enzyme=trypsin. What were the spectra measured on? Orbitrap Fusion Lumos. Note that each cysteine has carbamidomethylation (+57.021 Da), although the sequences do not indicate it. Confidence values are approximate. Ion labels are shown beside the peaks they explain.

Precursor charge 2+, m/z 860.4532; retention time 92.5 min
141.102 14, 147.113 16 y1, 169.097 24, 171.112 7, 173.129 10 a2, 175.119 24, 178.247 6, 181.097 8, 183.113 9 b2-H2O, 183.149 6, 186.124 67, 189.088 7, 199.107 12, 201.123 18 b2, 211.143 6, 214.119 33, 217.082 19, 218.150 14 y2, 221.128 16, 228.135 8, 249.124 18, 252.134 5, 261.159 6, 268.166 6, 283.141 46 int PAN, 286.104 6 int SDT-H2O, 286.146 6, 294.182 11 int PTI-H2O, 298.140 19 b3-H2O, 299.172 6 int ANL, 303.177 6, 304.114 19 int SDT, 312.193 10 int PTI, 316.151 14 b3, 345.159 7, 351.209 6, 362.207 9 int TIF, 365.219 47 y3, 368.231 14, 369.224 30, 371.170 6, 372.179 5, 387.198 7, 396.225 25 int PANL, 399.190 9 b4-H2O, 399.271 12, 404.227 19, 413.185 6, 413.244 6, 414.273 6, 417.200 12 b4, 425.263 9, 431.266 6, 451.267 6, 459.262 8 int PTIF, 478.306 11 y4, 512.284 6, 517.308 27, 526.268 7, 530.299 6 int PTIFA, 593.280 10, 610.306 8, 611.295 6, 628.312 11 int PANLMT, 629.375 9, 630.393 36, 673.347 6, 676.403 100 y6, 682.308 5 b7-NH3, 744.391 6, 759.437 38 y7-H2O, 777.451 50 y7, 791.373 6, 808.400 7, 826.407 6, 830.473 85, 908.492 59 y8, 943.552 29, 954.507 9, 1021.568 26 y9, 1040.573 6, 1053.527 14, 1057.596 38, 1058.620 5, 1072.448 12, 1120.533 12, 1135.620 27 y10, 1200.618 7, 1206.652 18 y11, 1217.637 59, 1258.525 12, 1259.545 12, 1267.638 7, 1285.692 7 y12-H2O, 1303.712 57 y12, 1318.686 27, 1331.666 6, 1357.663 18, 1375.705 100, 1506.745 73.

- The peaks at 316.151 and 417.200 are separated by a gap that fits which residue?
  The gap equals 101.049 and corresponds to threonine (T), which has a residue mass of 101.048.

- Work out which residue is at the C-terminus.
  Lysine, i.e. K.

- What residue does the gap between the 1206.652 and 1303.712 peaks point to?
  The residue matching the gap of 97.060 is proline (P), residue mass 97.053.

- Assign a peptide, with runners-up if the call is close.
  {"LSDTPANLMTPTIFAK": "99%"}
Apparently also in the isolation window: NVMGTCNLAEILTQR [z=2] - y1 = 175.119, b2 = 214.119, y2 = 303.177, b3 = 345.159, y3 = 404.227, y4 = 517.308, y5 = 630.393, y7 = 830.473, y8 = 943.552, y9 = 1057.596, y10 = 1217.637, y11 = 1318.686, y12 = 1375.705, y13 = 1506.745